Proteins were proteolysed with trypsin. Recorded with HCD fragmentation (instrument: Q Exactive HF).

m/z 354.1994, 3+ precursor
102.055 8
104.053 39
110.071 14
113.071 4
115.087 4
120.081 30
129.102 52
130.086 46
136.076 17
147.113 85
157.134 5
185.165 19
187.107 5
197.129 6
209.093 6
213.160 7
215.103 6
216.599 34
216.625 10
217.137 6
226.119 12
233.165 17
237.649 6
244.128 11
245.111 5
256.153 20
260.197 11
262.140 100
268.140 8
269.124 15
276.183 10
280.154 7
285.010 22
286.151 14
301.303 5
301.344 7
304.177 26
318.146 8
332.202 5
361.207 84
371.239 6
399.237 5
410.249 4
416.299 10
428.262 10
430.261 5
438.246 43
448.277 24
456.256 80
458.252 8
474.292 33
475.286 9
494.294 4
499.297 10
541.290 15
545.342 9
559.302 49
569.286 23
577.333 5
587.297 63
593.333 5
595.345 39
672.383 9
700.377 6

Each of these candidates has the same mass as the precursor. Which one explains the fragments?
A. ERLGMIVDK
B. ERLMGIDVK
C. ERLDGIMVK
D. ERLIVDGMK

Best fit: A
A count of matched b and y ions gives 10 for A, 8 for B, 3 for C and 3 for D.

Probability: 99%
Interpreted peaks: 102.055 a(1) | 104.053 imm(M) | 129.102 y(1)-H2O | 130.086 y(1)-NH3 | 147.113 y(1) | 185.165 int. IV-CO | 187.107 int. VD-CO | 213.160 int. IV | 215.103 int. VD | 237.649 y(4)++ | 244.128 y(2)-H2O | 245.111 y(2)-NH3 | 262.140 y(2) | 268.140 b(2)-H2O | 269.124 b(2)-NH3 | 286.151 b(2) | 361.207 y(3) | 371.239 a(3) | 399.237 b(3) | 428.262 a(4) | 438.246 b(4)-H2O | 456.256 b(4) | 458.252 int. RLGM | 474.292 y(4) | 559.302 a(5) | 569.286 b(5)-H2O | 587.297 b(5) | 672.383 a(6) | 700.377 b(6)